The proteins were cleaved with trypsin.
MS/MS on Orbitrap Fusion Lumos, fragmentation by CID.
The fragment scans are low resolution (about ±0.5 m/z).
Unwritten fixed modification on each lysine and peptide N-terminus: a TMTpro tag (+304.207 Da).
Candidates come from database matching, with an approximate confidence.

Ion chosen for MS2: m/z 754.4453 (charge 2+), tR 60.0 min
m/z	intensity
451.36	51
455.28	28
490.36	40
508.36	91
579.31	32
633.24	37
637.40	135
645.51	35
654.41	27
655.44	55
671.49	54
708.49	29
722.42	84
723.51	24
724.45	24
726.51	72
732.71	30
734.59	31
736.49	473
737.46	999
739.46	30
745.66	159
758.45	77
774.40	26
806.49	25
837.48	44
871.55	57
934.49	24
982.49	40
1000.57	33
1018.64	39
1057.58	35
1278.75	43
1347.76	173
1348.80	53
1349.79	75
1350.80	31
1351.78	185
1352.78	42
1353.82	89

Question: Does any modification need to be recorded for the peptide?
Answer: No modification to report.

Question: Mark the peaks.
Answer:
451.36  y1
508.36  y2
637.40  b3
654.41  y3-17
671.49  y3
722.42  a4
745.66  precursor-18^2
758.45  y4
837.48  b5
871.55  y5
982.49  b6-18
1018.64  y6
1057.58  b7

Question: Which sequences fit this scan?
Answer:
#1 GQFISYGK (prob. 99%)

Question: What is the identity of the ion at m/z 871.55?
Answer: The identity of the m/z 871.55 peak is y5: the last 5 residues (ISYGK), charge 1+.

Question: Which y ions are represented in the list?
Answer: y1, y2, y3, y4, y5 and y6.

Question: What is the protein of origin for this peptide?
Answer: Kazachoc, isoform G (kcc, A0A0B4LGD3), residues 349 to 356.